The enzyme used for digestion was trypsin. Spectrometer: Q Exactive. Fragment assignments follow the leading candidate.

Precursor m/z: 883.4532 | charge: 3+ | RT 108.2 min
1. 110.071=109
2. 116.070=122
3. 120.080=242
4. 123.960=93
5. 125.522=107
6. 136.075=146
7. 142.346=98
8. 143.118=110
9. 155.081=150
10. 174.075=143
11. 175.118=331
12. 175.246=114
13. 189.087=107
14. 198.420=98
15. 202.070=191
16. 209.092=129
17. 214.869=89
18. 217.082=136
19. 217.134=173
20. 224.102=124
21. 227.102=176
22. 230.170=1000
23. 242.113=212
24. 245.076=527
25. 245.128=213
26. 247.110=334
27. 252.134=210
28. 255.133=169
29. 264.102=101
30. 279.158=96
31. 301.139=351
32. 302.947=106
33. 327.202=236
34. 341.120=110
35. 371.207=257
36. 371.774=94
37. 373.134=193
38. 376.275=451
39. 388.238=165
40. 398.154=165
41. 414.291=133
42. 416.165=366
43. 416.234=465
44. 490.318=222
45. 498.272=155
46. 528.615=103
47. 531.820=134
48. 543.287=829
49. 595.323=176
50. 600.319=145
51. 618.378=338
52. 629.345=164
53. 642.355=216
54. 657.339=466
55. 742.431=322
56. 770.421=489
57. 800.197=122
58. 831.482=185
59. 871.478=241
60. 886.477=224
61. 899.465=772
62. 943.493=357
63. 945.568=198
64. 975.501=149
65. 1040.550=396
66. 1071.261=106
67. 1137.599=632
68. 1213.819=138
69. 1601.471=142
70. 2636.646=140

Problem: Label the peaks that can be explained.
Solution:
y1 +R 175.118
y5 543.287
y6 +V 642.355
y8 +PF 886.477
y9 +G 943.493
y10 +P 1040.550
y11 +P 1137.599
b2 +(+229.16)-GE 416.234
b4 +PS 600.319
b5 +G 657.339
b6 +I 770.421
b7 +E 899.465
a2 388.238
a5 629.345
a6 742.431
internal PSG-H2O 224.102
internal PSG 242.113
internal PPG 252.134
internal PGPFV 498.272
internal PPGPFV 595.323
immonium F 120.080
tag ion 230.170

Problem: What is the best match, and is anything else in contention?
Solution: (+229.16)-GEPSGIEPSGLEEPPGPFVPEAAR [99%]

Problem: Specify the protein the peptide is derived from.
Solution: LIM domain-containing protein ajuba (AJUBA, Q96IF1), residues 299 to 322.

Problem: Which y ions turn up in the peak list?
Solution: y1, y5, y6, y8, y9, y10 and y11.

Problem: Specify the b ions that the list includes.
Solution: b2, b4, b5, b6 and b7.

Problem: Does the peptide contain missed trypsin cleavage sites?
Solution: No missed sites.